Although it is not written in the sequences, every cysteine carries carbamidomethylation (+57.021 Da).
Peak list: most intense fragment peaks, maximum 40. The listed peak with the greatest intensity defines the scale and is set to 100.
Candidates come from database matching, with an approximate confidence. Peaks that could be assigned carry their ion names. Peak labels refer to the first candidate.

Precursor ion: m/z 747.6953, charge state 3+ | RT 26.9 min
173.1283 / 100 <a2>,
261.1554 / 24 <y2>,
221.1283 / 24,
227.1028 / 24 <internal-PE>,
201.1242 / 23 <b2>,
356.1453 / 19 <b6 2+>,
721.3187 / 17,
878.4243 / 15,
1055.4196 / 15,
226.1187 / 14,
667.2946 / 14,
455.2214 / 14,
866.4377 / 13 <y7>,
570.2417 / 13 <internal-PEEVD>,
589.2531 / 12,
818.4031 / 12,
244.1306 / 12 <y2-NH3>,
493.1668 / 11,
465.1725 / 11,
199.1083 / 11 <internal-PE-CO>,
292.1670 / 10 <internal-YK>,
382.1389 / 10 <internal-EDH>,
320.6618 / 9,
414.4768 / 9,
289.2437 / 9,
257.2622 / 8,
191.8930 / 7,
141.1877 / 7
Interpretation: TVEEDHPIPEEVDQAYKNK - uncertain

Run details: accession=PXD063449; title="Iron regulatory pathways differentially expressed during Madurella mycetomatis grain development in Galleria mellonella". Source species: Madurella mycetomatis. Conditions of this sample: strain: MM55; material: mycelia; treatment: iron limitation; time: 7 days; medium: iron-deplete yeast nitrogen base with glucose and glutamine, pH 6.5; extract: SDS lysate, FASP tryptic digest. For digestion, trypsin was used. Acquisition details: instrument Q Exactive, fragmentation HCD.